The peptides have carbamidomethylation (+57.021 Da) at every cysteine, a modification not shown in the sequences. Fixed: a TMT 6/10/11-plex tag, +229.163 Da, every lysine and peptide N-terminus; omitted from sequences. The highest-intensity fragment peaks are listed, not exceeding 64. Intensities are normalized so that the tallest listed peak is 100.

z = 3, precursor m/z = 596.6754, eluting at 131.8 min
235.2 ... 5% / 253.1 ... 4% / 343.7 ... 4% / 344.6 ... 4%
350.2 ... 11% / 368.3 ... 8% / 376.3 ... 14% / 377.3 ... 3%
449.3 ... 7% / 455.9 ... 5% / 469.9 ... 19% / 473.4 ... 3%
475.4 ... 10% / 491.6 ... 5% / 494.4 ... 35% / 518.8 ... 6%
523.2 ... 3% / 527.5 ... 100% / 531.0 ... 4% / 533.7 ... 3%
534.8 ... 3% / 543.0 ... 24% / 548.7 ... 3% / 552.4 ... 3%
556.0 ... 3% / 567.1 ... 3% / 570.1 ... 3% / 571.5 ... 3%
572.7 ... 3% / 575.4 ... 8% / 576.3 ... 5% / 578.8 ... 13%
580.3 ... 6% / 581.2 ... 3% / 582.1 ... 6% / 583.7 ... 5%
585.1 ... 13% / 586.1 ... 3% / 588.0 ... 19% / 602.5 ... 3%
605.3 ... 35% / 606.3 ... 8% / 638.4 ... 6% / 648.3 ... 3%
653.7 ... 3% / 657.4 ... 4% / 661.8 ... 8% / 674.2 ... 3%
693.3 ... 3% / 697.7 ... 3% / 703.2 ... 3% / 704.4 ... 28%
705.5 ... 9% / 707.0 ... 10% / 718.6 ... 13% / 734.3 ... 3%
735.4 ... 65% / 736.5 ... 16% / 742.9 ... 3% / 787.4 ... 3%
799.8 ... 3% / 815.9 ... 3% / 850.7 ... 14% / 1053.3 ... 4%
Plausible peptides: {"LFDVPHDPYVK": "99%"}
Mods: only the fixed ones | Monoisotopic mass: 1787.0024 Da | Mass error: +1.1 ppm | Share of listed intensity explained: 65% | Backbone bonds with an ion: 8 of 10 | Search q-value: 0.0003 | Protein match: Centromere protein K (CENPK, Q9BS16) | Protein positions: 223-233 | Protein's organism: Homo sapiens | Observed mass: 1787.004 Da | Residues whose order the peaks leave open: L1-D3
Ion assignments: y1 (376.3), y2 (475.4), y3 (638.4), y4 (735.4), y5 (850.7), y6²⁺ (494.4), y7²⁺ (543.0), b3 (605.3), b4 (704.4), b6²⁺ (469.9), b7²⁺ (527.5), b9²⁺ (657.4), b10²⁺ (707.0), y4-NH3 (718.6), y1 iso1 (377.3), b3 iso1 (606.3), b4 iso1 (705.5), y4 iso1 (736.5)

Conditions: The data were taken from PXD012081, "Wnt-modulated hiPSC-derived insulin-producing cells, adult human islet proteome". In terms of species, the sample is from Homo sapiens. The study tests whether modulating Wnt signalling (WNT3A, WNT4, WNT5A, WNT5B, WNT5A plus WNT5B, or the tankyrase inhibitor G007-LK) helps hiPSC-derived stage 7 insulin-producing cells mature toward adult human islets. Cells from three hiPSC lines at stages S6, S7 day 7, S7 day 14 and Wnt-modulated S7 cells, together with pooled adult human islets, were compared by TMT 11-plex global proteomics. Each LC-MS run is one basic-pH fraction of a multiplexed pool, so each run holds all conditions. Recorded for this sample: run type: fraction series; material: hiPSC-derived pancreatic endocrine cells and adult pancreatic islets (mixed in TMT pool); extract: basic pH reversed-phase peptide fraction. enzyme=trypsin. Spectra from Orbitrap Fusion, fragmentation method CID. MS2 resolution: low (0.5 m/z tolerance).